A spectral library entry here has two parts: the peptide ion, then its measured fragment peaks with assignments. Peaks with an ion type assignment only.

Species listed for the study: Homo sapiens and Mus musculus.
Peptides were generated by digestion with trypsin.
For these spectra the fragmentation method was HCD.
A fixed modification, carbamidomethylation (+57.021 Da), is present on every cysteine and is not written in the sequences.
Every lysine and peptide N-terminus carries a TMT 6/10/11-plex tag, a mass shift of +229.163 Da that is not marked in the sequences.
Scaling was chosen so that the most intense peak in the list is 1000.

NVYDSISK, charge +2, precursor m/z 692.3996
MZ = 136.075 rel = 58 ion = Y immonium; MZ = 230.170 rel = 1000 ion = intact tag;
MZ = 316.219 rel = 75 ion = a1; MZ = 344.213 rel = 371 ion = b1;
MZ = 376.275 rel = 273 ion = y1; MZ = 415.288 rel = 128 ion = a2;
MZ = 443.281 rel = 169 ion = b2; MZ = 463.307 rel = 164 ion = y2;
MZ = 578.357 rel = 36 ion = a3; MZ = 606.346 rel = 89 ion = b3;
MZ = 663.425 rel = 249 ion = y4; MZ = 683.891 rel = 51 ion = p-NH3(2+);
MZ = 721.373 rel = 268 ion = b4; MZ = 778.447 rel = 94 ion = y5;
MZ = 808.405 rel = 122 ion = b5; MZ = 893.497 rel = 37 ion = a6;
MZ = 921.492 rel = 66 ion = b6; MZ = 941.508 rel = 91 ion = y6;
MZ = 1008.529 rel = 49 ion = b7; MZ = 1040.569 rel = 48 ion = y7
Certainty: high, 99%

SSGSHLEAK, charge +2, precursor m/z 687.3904
MZ = 110.071 rel = 42 ion = H immonium; MZ = 230.170 rel = 1000 ion = intact tag;
MZ = 289.208 rel = 126 ion = a1; MZ = 317.201 rel = 177 ion = b1;
MZ = 376.275 rel = 349 ion = y1; MZ = 447.313 rel = 308 ion = y2;
MZ = 461.251 rel = 93 ion = b3; MZ = 520.294 rel = 86 ion = y8-H2O(2+);
MZ = 548.289 rel = 269 ion = b4; MZ = 576.356 rel = 347 ion = y3;
MZ = 657.355 rel = 144 ion = a5; MZ = 678.389 rel = 119 ion = p-H2O(2+);
MZ = 685.350 rel = 300 ion = b5; MZ = 689.440 rel = 244 ion = y4;
MZ = 770.440 rel = 99 ion = a6; MZ = 798.429 rel = 202 ion = b6;
MZ = 826.500 rel = 102 ion = y5; MZ = 927.471 rel = 250 ion = b7;
MZ = 998.514 rel = 132 ion = b8; MZ = 1057.593 rel = 66 ion = y8
Certainty: high, 99%

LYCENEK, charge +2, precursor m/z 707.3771
MZ = 136.075 rel = 33 ion = Y immonium; MZ = 230.170 rel = 1000 ion = intact tag;
MZ = 315.259 rel = 202 ion = a1; MZ = 343.254 rel = 289 ion = b1;
MZ = 376.276 rel = 233 ion = y1; MZ = 478.323 rel = 35 ion = a2;
MZ = 505.316 rel = 68 ion = y2; MZ = 506.314 rel = 96 ion = b2;
MZ = 619.359 rel = 106 ion = y3; MZ = 638.351 rel = 35 ion = a3;
MZ = 666.349 rel = 87 ion = b3; MZ = 698.873 rel = 29 ion = p-NH3(2+);
MZ = 699.369 rel = 35 ion = p-NH3(2+) M+1; MZ = 748.400 rel = 52 ion = y4;
MZ = 795.387 rel = 71 ion = b4; MZ = 908.434 rel = 91 ion = y5;
MZ = 1038.483 rel = 61 ion = b6; MZ = 1071.494 rel = 165 ion = y6
Certainty: high, 99%